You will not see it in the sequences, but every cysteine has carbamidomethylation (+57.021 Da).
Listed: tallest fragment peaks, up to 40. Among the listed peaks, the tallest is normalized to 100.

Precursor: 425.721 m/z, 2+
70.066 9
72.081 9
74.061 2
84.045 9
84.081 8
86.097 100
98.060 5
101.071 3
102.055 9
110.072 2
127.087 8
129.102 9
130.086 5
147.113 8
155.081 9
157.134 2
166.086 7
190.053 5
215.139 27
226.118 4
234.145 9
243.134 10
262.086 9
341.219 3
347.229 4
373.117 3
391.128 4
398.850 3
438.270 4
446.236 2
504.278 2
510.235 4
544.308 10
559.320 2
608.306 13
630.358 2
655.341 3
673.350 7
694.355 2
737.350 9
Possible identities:
  LENM(+15.99)ISK (almost certain, 99%)
Calculated mass: 849.4266 Da
Protein's organism: Sparus aurata
Precursor neutral mass: 849.427 Da
Order taken from the database: N3-M4
Labelled peaks: 84.05 (immonium E-H2O); 84.08 (immonium K-NH3); 86.10 (immonium L/I); 102.06 (immonium E); 129.10 (y1-H2O); 130.09 (y1-NH3); 147.11 (y1); 215.14 (a2); 234.15 (y2); 243.13 (b2); 262.09 (int. NM(+15.99)); 347.23 (y3); 373.12 (int. ENM(+15.99)-H2O); 391.13 (int. ENM(+15.99)); 544.31 (y5-CH4SO); 608.31 (y5); 673.35 (y6-CH4SO); 737.35 (y6)

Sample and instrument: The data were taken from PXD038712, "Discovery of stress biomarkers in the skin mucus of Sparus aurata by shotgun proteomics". Material from Sparus aurata was analysed. Sample details: material: skin mucus; treatment: hypoxia. The enzyme used for digestion was trypsin. Analysis was carried out on Q Exactive.